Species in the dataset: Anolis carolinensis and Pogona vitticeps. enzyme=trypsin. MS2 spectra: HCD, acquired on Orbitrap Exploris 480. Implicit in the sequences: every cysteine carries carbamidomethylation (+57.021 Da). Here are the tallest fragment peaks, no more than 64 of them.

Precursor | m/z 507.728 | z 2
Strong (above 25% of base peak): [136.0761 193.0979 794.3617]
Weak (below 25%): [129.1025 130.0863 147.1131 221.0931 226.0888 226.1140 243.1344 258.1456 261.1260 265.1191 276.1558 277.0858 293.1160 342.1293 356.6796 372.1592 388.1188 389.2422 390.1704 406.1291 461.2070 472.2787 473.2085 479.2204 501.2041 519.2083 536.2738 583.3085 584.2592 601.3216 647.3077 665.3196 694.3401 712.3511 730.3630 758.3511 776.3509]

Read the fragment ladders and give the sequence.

Neutral mass 1013.441 Da (precursor m/z 507.728, 2+).

For the y series, read from the C-terminus and start from water plus a proton (19.018):
y1 147.1131: +128.0953 = K
y2 276.1558: +129.0427 = E
y3 389.2422: +113.0864 = L/I
y4 536.2738: +147.0316 = M(+15.99)
y5 665.3196: +129.0458 = E
y6 794.3617: +129.0421 = E
Delta mass, final y ion to intact peptide (MH+): 220.09 = a gap, perhaps G + Y

Putting the steps together: {220.09}EEM[Oxidation]LEK. This is not a full sequence. Read L as L or I.

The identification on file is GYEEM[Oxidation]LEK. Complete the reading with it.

Gap 220.09 -> GY (220.085)
Peptide mass: 1013.438 Da (calculated).

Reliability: almost certain
Ions assigned: y1 at 147.1131 | y2 at 276.1558 | y3 at 389.2422 | y4 at 536.2738 | y5 at 665.3196 | y6 at 794.3617 | y7++ at 479.2204 | b2 at 221.0931 | y1-H2O at 129.1025 | y1-NH3 at 130.0863 | y2-H2O at 258.1456 | y4-CH4SO at 472.2787 | y5-CH4SO at 601.3216 | y5-H2O at 647.3077 | y6-CH4SO at 730.3630 | y6-H2O at 776.3509 | a2 at 193.0979 | int. LE at 243.1344 | int. M[Oxidation]L at 261.1260 | int. YE-CO at 265.1191 | int. EM[Oxidation] at 277.0858 | int. YE at 293.1160 | int. EM[Oxidation]L-H2O at 372.1592 | int. EEM[Oxidation]-H2O at 388.1188 | int. EM[Oxidation]L at 390.1704 | int. EEM[Oxidation] at 406.1291 | immonium Y at 136.0761